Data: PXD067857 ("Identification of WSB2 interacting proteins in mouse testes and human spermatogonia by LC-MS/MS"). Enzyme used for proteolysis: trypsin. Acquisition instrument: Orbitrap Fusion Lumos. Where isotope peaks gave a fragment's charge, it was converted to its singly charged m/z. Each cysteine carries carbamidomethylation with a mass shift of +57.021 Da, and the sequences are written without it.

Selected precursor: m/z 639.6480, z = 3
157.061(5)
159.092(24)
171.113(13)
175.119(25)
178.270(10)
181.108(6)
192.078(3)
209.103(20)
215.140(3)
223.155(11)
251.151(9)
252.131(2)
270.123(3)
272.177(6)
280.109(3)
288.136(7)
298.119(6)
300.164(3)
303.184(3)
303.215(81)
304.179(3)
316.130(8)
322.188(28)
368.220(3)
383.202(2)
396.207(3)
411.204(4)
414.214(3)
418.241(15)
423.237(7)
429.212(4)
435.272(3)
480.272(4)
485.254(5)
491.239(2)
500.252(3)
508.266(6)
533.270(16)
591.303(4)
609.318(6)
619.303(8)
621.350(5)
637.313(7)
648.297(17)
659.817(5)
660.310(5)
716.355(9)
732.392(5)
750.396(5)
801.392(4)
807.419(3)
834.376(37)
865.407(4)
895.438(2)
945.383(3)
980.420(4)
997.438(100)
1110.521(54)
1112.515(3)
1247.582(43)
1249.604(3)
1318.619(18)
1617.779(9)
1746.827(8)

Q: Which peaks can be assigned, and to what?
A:
175.119: y1 +R
303.215: y2 +K
418.241: y3 +D
533.270: y4 +D
648.297: y5 +D
834.376: y6 +W
997.438: y7 +Y
1110.521: y8 +I
1247.582: y9 +H
1318.619: y10 +A
659.817: y10²⁺
716.355: y11²⁺ +L
1617.779: y12 +W
1746.827: y13 +E
171.113: b2 +GL
807.419: b7
980.420: y7-NH3
865.407: y13-NH3²⁺
181.108: AH-CO internal
209.103: AH internal
223.155: HI-CO internal
251.151: HI internal
288.136: EW-CO internal
298.119: EW-H2O internal
316.130: EW internal
322.188: LAH internal
411.204: LEW-H2O internal
414.214: HIY internal
429.212: LEW internal
435.272: LAHI internal
485.254: AHIY internal
500.252: EWLA internal
508.266: WLAH internal
159.092: imm. W

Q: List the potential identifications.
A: GLEWLAHIYWDDDKR (prob. 0.99)

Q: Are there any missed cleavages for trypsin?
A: No cut occurred after K14, so the count is 1.

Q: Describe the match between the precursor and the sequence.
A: The calculated m/z is 639.6478, so the error is +0.2 ppm.

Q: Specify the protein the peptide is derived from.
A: Immunoglobulin heavy variable V8-12 (Ighv8-12, A0A0G2JDE1, Mus musculus), residues 65 to 79.

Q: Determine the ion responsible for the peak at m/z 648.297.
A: The peak at m/z 648.297 is y5: the last 5 residues (DDDKR), charge 1+.